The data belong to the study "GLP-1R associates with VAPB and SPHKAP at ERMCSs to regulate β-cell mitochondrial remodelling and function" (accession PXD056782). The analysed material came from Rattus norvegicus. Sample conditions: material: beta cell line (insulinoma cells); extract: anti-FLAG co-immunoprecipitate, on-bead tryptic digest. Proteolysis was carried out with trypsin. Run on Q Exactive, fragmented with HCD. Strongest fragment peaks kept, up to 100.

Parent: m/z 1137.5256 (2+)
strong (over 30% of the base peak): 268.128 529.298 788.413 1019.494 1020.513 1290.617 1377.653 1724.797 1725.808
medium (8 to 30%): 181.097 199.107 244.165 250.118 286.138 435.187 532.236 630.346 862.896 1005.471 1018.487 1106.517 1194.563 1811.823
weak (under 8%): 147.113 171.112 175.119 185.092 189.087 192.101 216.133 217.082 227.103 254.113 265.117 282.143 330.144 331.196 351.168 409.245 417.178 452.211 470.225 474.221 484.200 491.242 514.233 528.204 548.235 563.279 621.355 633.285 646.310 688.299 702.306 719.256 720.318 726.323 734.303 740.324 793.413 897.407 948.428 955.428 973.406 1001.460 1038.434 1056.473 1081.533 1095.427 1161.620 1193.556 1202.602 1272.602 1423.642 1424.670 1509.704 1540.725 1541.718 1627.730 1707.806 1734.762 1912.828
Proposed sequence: YTPTSPSYSPSSPEYTPTSPK, probability 99%
Modified residues: none
Elemental formula: C102H148N22O37
Calculated mass: 2273.0376 Da
Mass error: -0.4 ppm
Explained intensity: 67%
Bond coverage: 16 of 20
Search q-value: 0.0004
Protein: DNA-directed RNA polymerase subunit (Polr2a, D4A5A6)
Organism: Rattus norvegicus
Observed mass: 2273.037 Da
Order not fixed by the main ion series: Y1-T2, P3-T4, P13-E14, P17-T18
Annotated peaks: 147.113 -> y1 +K, 244.165 -> y2 +P, 331.196 -> y3 +S, 529.298 -> y5 +PT, 630.346 -> y6 +T, 793.413 -> y7 +Y, 1019.494 -> y9 +PE, 1106.517 -> y10 +S, 1193.556 -> y11 +S, 1290.617 -> y12 +P, 1377.653 -> y13 +S, 1540.725 -> y14 +Y, 1627.730 -> y15 +S, 1724.797 -> y16 +P, 862.896 -> y16(2+), 1811.823 -> y17 +S, 1005.471 -> y19(2+) +PT, 265.117 -> b2 +YT, 897.407 -> b8, 1272.602 -> y12-18, 948.428 -> y18-17(2+), 532.236 -> b5-18, 171.112 -> TP-28 internal, 181.097 -> TP-18 internal, 185.092 -> SP internal, 189.087 -> TS internal, 199.107 -> TP internal, 227.103 -> PE internal, 268.128 -> PTS-18 internal, 286.138 -> PTS internal, 435.187 -> SPSY internal, 470.225 -> PTSPS internal, 633.285 -> PTSPSY internal, 1541.718 -> y14 13C, 1725.808 -> y16 13C